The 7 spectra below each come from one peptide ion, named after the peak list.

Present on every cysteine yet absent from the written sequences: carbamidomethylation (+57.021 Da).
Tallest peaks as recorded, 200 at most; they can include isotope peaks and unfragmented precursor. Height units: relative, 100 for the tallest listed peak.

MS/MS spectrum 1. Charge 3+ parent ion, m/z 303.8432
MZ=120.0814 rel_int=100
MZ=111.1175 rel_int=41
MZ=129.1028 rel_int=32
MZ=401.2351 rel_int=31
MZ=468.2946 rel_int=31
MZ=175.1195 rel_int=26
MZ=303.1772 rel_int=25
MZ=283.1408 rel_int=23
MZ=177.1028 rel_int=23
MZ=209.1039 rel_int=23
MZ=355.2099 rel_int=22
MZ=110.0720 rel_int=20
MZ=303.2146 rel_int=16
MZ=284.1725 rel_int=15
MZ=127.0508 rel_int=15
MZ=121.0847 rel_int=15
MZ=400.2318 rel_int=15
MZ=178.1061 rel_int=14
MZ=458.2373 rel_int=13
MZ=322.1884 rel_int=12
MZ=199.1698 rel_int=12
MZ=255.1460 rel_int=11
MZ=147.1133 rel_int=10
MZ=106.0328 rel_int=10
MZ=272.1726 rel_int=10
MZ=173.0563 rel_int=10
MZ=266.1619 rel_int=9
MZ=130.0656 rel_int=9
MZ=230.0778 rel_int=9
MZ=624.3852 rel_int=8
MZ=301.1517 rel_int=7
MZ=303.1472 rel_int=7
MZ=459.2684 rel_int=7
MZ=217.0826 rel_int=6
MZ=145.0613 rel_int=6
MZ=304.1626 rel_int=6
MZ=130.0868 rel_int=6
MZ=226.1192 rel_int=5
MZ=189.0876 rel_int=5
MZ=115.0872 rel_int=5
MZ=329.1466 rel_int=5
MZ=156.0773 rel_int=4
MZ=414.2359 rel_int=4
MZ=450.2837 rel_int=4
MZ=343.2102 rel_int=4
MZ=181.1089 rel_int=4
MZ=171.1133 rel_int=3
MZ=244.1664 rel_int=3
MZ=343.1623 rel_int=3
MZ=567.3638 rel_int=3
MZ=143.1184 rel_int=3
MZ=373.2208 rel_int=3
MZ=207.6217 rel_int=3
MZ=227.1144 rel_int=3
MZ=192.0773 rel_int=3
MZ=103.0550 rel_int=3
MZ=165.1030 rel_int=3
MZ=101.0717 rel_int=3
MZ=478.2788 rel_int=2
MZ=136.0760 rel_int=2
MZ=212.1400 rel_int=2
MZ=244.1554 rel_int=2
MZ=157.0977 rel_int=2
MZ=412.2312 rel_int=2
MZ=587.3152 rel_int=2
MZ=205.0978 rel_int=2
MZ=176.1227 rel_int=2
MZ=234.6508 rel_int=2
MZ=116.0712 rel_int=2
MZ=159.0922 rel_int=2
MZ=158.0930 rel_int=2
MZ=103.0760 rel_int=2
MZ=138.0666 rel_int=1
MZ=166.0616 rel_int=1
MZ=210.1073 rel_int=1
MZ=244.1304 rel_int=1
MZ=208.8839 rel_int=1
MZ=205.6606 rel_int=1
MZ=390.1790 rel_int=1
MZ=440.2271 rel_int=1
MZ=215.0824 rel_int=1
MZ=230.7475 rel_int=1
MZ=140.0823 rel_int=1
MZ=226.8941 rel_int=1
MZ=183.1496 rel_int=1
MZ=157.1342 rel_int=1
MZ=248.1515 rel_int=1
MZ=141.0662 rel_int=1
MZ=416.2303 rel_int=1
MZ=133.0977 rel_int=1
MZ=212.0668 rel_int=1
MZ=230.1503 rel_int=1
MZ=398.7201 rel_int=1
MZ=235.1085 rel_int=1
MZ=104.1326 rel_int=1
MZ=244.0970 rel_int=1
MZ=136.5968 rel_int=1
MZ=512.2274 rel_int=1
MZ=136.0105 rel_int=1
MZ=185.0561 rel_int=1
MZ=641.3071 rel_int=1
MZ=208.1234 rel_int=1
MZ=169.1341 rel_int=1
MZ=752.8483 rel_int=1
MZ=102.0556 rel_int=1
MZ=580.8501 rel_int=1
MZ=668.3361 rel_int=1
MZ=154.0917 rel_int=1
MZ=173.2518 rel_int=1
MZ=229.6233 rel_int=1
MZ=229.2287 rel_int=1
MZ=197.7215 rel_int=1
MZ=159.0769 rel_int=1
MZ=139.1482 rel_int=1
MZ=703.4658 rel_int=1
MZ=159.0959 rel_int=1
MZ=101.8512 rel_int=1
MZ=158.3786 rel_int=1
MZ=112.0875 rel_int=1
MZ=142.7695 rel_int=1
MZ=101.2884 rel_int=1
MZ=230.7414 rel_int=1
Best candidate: LGDGVIAHK [high]
Elemental formula: C40H68N12O12 | Precursor mass error: -0.2 ppm | Order not fixed by the main ion series: none
Peak identities: 110.0720 -> imm H, 129.1028 -> y1-H2O, 130.0868 -> y1-NH3, 143.1184 -> a2, 147.1133 -> y1, 171.1133 -> b2, 234.6508 -> y4 2+, 266.1619 -> y2-H2O, 284.1725 -> y2, 343.1623 -> b4, 355.2099 -> y3, 398.7201 -> y8 2+, 450.2837 -> y4-H2O, 468.2946 -> y4, 567.3638 -> y5, 624.3852 -> y6

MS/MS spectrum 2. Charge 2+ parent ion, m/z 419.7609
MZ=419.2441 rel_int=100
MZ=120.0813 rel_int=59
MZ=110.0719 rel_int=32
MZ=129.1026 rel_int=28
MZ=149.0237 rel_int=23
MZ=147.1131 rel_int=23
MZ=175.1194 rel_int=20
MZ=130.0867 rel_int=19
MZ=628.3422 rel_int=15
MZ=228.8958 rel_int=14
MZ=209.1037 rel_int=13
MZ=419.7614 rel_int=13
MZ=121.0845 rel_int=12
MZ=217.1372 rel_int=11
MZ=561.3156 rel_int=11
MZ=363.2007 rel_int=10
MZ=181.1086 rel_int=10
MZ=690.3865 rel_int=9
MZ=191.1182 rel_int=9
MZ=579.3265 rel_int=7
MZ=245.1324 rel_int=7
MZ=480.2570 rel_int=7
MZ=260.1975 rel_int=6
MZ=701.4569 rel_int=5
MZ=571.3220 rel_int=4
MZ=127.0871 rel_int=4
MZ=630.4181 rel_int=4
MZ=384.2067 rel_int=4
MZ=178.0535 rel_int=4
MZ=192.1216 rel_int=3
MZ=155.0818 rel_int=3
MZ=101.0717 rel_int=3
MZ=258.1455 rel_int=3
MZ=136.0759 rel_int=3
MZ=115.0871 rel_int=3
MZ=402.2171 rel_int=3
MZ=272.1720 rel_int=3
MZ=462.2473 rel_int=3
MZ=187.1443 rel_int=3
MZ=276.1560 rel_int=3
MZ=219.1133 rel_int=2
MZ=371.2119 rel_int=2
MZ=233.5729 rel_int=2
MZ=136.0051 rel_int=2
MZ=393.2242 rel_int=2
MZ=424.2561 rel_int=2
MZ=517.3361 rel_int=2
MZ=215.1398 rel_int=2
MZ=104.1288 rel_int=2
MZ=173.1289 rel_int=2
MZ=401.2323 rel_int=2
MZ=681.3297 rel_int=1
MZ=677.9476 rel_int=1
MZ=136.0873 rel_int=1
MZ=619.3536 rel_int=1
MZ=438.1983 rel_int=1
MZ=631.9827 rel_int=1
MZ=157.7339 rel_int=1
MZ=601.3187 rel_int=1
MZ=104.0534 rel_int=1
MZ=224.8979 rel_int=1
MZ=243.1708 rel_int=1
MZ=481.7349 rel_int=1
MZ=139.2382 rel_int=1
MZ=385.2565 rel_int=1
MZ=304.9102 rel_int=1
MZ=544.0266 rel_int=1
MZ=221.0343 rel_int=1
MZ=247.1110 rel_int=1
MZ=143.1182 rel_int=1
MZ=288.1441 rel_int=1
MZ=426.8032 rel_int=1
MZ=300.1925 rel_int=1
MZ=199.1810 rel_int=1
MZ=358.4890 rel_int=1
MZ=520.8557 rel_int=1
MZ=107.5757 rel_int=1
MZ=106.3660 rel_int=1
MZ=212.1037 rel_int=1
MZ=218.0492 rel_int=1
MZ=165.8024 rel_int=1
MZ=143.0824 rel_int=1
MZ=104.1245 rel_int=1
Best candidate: HALASVIK [high]
Elemental formula: C38H67N11O10 | Precursor mass error: +0.0 ppm | Order not fixed by the main ion series: none
Peak identities: 110.0719 -> imm H, 129.1026 -> y1-H2O, 130.0867 -> y1-NH3, 147.1131 -> y1, 181.1086 -> a2, 209.1037 -> b2, 215.1398 -> y4-NH3 2+, 243.1708 -> y2-NH3, 258.1455 -> internal ASV, 260.1975 -> y2, 300.1925 -> internal SVI, 393.2242 -> b4, 419.7614 -> p 2+, 462.2473 -> b5-H2O, 480.2570 -> b5, 517.3361 -> y5, 561.3156 -> b6-H2O, 579.3265 -> b6, 630.4181 -> y6, 701.4569 -> y7

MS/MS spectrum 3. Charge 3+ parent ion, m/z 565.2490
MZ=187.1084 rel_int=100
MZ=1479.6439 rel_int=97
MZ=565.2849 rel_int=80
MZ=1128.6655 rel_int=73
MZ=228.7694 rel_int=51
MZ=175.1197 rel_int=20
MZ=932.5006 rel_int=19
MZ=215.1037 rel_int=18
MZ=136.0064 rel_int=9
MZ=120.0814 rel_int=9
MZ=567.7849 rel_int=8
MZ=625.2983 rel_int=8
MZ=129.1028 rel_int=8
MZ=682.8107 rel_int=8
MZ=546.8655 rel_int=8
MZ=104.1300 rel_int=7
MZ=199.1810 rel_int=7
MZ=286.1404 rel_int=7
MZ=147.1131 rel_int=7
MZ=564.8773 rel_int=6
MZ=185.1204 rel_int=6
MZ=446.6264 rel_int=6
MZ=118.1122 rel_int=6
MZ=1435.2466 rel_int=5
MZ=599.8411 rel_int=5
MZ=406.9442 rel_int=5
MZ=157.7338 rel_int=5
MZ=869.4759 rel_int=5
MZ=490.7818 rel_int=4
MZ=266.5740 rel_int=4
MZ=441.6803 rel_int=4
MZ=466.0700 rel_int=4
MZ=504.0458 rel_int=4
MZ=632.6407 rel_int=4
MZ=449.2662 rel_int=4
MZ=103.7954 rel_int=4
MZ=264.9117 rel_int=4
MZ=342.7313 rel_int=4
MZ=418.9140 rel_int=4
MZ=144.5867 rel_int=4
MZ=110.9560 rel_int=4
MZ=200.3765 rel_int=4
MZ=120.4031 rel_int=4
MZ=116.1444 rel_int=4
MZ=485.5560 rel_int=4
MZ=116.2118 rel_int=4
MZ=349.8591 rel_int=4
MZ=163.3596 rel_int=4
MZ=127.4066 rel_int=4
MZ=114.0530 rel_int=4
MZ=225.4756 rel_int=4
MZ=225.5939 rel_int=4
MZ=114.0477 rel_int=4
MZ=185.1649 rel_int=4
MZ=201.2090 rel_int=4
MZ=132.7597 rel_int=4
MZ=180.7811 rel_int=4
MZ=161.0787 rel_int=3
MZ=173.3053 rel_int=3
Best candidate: DVDDDSDERVLMER [fairly high]
Elemental formula: C66H108N20O30S | Precursor mass error: -0.5 ppm | Order not fixed by the main ion series: D1-V2, S6-D7, E8-E13
Peak identities: 175.1197 -> y1, 187.1084 -> a2, 215.1037 -> b2, 567.7849 -> y9 2+, 625.2983 -> y10 2+, 682.8107 -> y11 2+, 932.5006 -> y7, 1479.6439 -> y12

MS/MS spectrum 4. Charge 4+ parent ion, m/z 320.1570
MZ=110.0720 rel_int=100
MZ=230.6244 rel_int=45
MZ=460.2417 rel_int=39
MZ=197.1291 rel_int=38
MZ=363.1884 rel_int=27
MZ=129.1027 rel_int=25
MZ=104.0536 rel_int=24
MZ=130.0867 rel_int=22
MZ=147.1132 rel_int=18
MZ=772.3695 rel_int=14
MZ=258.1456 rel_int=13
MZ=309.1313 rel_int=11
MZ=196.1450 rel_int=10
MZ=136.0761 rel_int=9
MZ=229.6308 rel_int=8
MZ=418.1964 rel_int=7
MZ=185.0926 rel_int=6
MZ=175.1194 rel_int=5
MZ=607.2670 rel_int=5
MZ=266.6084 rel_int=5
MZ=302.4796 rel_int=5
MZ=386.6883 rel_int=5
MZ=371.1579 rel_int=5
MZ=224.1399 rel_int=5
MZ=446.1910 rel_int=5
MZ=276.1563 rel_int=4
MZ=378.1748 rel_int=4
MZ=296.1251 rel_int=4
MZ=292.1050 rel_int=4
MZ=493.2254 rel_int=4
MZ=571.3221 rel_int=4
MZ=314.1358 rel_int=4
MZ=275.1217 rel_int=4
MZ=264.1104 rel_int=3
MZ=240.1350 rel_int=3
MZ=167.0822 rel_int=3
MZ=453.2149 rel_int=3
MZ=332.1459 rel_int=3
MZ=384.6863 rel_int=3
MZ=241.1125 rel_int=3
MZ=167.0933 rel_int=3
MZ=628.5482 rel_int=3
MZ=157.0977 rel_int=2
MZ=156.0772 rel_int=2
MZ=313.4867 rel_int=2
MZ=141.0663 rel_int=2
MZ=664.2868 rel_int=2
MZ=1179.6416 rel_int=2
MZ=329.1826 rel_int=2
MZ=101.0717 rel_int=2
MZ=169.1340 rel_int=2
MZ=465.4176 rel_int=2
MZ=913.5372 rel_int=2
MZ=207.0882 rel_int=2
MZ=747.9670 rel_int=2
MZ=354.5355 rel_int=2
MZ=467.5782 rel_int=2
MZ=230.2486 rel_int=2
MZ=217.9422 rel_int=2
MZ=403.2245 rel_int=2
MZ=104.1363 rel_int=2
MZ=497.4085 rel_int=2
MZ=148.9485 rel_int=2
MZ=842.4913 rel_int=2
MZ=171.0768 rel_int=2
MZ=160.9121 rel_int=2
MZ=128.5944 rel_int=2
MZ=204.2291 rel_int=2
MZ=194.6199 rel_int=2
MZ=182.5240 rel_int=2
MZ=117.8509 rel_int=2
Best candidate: QLMHNGHPSEK [high]
Elemental formula: C53H84N18O17S | Precursor mass error: +0.5 ppm | Order not fixed by the main ion series: Q1-M3, N5-H7
Peak identities: 101.0717 -> a1, 104.0536 -> imm M, 110.0720 -> imm H, 129.1027 -> y1-H2O, 130.0867 -> y1-NH3, 147.1132 -> y1, 157.0977 -> internal PS-CO, 167.0822 -> internal PS-H2O, 185.0926 -> internal PS, 224.1399 -> b2-H2O, 230.6244 -> y4 2+, 258.1456 -> y2-H2O, 276.1563 -> y2, 296.1251 -> internal PSE-H2O, 302.4796 -> y8 3+, 309.1313 -> internal HNG, 314.1358 -> internal PSE, 363.1884 -> y3, 384.6863 -> y7 2+, 446.1910 -> internal HNGH, 453.2149 -> y8 2+, 460.2417 -> y4, 493.2254 -> b4-NH3, 607.2670 -> b5-NH3, 664.2868 -> b6-NH3

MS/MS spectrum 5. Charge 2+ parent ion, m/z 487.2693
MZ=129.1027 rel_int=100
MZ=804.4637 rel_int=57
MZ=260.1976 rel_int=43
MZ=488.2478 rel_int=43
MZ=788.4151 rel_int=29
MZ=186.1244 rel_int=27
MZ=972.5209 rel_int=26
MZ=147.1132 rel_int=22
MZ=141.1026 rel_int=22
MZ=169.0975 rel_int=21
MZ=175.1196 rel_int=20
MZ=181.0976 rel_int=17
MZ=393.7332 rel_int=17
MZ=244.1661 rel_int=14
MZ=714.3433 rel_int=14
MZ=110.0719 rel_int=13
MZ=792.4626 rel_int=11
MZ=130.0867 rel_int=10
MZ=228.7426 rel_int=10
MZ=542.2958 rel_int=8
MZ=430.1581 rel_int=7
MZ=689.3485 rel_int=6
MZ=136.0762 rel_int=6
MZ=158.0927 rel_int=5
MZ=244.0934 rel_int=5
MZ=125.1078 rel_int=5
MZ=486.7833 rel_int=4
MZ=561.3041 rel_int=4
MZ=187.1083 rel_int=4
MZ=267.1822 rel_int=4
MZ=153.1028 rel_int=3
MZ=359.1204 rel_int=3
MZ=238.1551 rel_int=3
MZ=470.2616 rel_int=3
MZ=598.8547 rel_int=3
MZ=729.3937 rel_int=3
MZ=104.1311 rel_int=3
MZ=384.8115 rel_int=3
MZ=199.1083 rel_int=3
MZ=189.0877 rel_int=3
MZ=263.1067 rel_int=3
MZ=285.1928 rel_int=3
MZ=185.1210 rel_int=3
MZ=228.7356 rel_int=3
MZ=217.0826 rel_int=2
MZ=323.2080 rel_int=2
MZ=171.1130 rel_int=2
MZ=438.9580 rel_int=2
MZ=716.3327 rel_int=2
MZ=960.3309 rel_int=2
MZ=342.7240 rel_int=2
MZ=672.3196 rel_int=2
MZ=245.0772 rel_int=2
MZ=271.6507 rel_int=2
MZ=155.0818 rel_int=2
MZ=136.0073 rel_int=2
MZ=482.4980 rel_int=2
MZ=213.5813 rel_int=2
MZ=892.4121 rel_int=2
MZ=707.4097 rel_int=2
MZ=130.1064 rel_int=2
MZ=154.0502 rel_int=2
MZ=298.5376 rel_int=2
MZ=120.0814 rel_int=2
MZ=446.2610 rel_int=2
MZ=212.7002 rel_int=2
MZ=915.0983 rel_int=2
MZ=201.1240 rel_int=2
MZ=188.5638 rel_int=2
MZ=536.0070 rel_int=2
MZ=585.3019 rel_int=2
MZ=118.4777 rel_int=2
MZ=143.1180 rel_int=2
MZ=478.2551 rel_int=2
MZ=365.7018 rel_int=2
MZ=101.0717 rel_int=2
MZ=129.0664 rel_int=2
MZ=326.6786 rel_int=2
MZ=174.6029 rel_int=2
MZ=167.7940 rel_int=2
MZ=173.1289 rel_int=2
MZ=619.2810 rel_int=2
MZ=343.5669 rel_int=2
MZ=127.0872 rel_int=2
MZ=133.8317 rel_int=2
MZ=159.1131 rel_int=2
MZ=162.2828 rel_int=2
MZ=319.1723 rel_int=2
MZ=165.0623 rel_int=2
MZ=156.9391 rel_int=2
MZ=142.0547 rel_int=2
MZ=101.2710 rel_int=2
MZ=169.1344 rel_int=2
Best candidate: GKVNEADIK [fairly high]
Elemental formula: C41H72N12O15 | Precursor mass error: +0.0 ppm | Order not fixed by the main ion series: G1-K2, N4-E5, A6-D7
Peak identities: 129.1027 -> y1-H2O, 130.0867 -> y1-NH3, 130.1064 -> y1-H2O isotope, 147.1132 -> y1, 169.0975 -> b2-NH3, 186.1244 -> b2, 260.1976 -> y2, 267.1822 -> b3-H2O, 285.1928 -> b3, 430.1581 -> internal NEAD, 446.2610 -> y4, 672.3196 -> y6-NH3, 689.3485 -> y6, 714.3433 -> b7, 788.4151 -> y7

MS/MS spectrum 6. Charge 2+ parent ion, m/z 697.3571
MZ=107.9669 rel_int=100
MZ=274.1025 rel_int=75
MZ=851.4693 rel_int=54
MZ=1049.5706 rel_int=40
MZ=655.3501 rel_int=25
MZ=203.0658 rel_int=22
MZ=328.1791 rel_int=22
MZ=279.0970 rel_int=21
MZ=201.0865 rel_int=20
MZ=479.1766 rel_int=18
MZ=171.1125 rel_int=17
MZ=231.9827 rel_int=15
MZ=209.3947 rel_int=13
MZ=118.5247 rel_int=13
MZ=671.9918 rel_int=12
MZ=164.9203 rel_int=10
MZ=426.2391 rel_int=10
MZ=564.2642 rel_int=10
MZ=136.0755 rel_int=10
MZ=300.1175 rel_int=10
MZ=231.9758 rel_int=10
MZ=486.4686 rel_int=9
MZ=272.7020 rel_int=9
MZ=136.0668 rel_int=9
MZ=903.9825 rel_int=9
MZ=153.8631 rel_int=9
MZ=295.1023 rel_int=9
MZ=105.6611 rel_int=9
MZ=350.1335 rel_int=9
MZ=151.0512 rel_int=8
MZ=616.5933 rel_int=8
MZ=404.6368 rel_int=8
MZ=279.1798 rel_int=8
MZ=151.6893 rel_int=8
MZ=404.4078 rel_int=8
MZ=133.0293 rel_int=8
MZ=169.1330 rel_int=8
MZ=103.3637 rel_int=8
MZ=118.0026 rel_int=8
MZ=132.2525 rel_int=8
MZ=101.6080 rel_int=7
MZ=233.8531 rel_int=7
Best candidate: SDAAPTPVPQSAPR [fairly high]
Elemental formula: C59H96N18O21 | Precursor mass error: -0.1 ppm | Order not fixed by the main ion series: S1-D2, P5-T6, P7-V8, P9-R14
Peak identities: 203.0658 -> b2, 274.1025 -> b3, 426.2391 -> y8 2+, 655.3501 -> y6, 851.4693 -> y8, 1049.5706 -> y10

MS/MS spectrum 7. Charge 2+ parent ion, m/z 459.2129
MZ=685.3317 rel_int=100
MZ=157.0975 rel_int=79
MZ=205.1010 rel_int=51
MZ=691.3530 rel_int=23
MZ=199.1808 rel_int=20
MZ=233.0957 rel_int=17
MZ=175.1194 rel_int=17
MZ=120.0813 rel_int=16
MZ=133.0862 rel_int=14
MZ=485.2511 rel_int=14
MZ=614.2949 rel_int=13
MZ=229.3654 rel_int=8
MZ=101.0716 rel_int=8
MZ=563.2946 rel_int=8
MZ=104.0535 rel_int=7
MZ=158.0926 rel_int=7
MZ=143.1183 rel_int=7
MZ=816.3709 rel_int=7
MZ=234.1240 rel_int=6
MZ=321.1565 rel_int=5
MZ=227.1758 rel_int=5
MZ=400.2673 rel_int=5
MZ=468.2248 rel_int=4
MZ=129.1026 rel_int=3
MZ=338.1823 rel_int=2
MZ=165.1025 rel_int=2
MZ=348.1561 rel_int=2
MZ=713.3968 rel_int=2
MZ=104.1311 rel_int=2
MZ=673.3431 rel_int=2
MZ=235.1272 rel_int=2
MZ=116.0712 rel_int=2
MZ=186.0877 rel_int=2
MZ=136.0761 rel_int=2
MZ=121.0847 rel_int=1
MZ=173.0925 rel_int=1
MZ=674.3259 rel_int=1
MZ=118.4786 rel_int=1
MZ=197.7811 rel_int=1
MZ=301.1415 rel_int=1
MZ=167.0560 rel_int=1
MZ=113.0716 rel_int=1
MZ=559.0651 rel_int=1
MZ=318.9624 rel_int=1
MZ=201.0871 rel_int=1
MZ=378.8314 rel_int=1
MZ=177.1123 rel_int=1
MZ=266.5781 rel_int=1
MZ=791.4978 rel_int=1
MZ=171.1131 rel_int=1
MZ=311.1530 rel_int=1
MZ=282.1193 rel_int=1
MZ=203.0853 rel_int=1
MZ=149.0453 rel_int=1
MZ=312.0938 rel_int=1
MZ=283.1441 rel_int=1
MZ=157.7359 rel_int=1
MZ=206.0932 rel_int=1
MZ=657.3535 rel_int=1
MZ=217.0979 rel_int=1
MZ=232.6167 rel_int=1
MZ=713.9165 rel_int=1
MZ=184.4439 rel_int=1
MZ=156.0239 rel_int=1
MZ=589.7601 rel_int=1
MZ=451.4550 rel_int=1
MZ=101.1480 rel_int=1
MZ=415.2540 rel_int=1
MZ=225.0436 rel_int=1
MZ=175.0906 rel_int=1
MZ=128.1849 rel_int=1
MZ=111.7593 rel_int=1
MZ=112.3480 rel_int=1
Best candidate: TMAEFYR [high]
Elemental formula: C41H60N10O12S | Precursor mass error: -0.0 ppm | Order not fixed by the main ion series: none
Peak identities: 104.0535 -> imm M, 120.0813 -> imm F, 121.0847 -> imm F isotope, 136.0761 -> imm Y, 158.0926 -> y1-NH3, 173.0925 -> internal AE-CO, 175.0906 -> internal MA-CO, 175.1194 -> y1, 201.0871 -> internal AE, 203.0853 -> internal MA, 205.1010 -> a2, 233.0957 -> b2, 321.1565 -> y2-NH3, 338.1823 -> y2, 348.1561 -> internal AEF, 468.2248 -> y3-NH3, 485.2511 -> y3, 614.2949 -> y4, 685.3317 -> y5, 816.3709 -> y6

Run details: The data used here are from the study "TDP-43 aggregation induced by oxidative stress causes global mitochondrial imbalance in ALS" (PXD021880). Taxon: Mus musculus. The protein sample was treated with trypsin for digestion. Instrument of acquisition: Q Exactive HF. Multiply charged fragments may be listed at their singly charged m/z, since the data were charge-deconvoluted.